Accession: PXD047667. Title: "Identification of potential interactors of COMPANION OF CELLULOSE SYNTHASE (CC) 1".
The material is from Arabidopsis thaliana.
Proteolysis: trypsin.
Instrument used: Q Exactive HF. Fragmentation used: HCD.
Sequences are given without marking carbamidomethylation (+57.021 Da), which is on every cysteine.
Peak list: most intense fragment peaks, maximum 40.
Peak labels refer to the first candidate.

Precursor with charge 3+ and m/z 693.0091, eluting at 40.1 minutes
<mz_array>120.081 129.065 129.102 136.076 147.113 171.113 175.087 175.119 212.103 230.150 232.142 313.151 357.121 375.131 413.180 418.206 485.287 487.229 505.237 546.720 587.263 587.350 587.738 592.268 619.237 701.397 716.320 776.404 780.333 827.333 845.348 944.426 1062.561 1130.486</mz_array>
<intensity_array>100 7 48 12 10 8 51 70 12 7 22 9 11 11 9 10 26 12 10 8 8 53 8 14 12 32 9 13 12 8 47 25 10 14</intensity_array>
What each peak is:
- y1 +K, 147.113
- y5, 587.350
- y6 +N, 701.397
- y9 +DFV, 1062.561
- b6, 716.320
- b7 +E, 845.348
- b8 +V, 944.426
- b10 +AD, 1130.486
- y1-H2O, 129.102
- b7-H2O, 827.333
- internal VA, 171.113
- internal NP, 212.103
- internal TK, 230.150
- internal PNT, 313.151
- immonium F, 120.081
Ranked matches:
1. KLEDDDEVADFVNPNTKK: 90%
Theoretical neutral mass: 2076.0011 Da
Precursor mass error: +2.1 ppm
Explained intensity: 55%
Precursor neutral mass: 2076.005 Da